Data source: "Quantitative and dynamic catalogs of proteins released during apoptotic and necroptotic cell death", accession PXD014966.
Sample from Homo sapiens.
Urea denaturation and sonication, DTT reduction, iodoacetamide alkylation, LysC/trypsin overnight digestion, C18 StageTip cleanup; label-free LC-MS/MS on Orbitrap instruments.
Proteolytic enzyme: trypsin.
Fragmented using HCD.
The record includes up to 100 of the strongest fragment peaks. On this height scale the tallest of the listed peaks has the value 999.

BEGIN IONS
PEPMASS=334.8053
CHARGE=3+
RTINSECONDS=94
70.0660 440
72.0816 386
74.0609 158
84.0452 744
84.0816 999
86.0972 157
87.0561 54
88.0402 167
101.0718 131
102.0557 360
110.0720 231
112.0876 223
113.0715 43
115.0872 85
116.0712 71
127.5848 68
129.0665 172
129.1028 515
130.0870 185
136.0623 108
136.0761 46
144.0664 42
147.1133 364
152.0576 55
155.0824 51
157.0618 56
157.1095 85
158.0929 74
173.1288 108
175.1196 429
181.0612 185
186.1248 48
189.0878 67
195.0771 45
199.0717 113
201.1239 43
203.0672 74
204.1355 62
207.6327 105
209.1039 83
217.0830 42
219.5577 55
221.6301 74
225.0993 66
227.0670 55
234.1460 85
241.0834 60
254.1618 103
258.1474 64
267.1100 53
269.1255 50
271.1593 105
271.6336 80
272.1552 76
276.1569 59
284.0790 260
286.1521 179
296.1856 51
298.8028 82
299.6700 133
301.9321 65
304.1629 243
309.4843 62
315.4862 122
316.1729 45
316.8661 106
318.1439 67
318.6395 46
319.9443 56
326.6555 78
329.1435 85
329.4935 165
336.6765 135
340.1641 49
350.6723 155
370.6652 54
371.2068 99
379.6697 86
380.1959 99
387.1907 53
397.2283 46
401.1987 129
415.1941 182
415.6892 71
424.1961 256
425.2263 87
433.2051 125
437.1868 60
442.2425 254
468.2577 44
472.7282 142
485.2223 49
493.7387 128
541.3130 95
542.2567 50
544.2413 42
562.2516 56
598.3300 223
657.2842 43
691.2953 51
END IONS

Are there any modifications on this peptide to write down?
Modifications to report: none.

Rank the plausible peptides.
EDTDHEEK 99%

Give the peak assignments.
74.0609 = y1++, 84.0452 = Imm-E-H2O, 84.0816 = Imm-K-NH3, 88.0402 = Imm-D, 102.0557 = a1, 110.0720 = Imm-H, 129.1028 = y1-H2O, 130.0870 = y1-NH3, 147.1133 = y1, 217.0830 = a2, 227.0670 = b2-H2O, 258.1474 = y2-H2O, 271.6336 = y4++, 276.1569 = y2, 329.1435 = y5++, 370.6652 = y6-H2O++, 379.6697 = y6++, 387.1907 = y3-H2O, 437.1868 = y7++, 542.2567 = y4, 657.2842 = y5

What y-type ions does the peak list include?
y1, y2, y4, y5, y6 and y7.

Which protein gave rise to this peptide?
PC4 and SFRS1-interacting protein (PSIP1, O75475), residues 120 to 127.

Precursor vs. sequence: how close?
+0.3 ppm, based on a calculated m/z of 334.8052.